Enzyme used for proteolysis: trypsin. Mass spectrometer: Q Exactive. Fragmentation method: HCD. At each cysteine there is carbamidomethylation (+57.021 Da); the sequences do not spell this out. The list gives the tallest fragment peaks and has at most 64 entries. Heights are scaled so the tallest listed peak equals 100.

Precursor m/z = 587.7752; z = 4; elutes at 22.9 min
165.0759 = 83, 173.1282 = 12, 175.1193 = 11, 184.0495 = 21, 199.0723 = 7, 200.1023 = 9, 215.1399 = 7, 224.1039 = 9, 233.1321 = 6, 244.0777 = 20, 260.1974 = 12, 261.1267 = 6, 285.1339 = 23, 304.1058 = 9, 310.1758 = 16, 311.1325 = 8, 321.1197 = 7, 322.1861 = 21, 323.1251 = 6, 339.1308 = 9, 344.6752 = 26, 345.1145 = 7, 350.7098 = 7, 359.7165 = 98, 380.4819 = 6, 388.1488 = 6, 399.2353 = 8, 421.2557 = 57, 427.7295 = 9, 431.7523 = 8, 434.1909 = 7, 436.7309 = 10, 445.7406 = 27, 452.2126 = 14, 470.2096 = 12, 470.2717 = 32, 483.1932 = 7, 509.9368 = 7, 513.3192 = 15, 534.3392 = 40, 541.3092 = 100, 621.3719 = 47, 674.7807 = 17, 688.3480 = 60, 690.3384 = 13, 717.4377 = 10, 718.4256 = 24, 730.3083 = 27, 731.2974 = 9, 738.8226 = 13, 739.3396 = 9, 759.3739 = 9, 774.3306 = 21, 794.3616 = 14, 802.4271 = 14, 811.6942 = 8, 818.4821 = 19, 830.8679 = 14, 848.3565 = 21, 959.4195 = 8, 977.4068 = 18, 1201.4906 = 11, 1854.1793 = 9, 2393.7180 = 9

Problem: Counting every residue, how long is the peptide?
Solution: It contains 20 residues.

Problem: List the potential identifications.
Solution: REIAAM(ox)LAQFSHESGSFCYK
How sure: 99%

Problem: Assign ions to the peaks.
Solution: y(2) (310.1758), y(3) (470.2096), y(7) (848.3565), y(8) (977.4068), y(10) (1201.4906), y(11)²⁺ (674.7807), y(12)²⁺ (738.8226), y(13)²⁺ (774.3306), y(14)²⁺ (830.8679), b(3) (399.2353), b(4) (470.2717), b(5) (541.3092), b(6) (688.3480), b(6)²⁺ (344.6752), b(8)²⁺ (436.7309), y(12)-NH3²⁺ (730.3083), b(8)-H2O²⁺ (427.7295)

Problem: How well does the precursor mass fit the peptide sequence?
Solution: Expected m/z 587.7754; deviation -0.4 ppm.

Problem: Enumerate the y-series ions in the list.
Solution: y2, y3, y7, y8, y10, y11, y12, y13 and y14.

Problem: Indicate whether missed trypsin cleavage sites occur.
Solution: Missed cleavage count: 1; located after R1.

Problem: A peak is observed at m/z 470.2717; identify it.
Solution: m/z 470.2717 corresponds to b(4), i.e. the first 4 residues (REIA), charge 1+.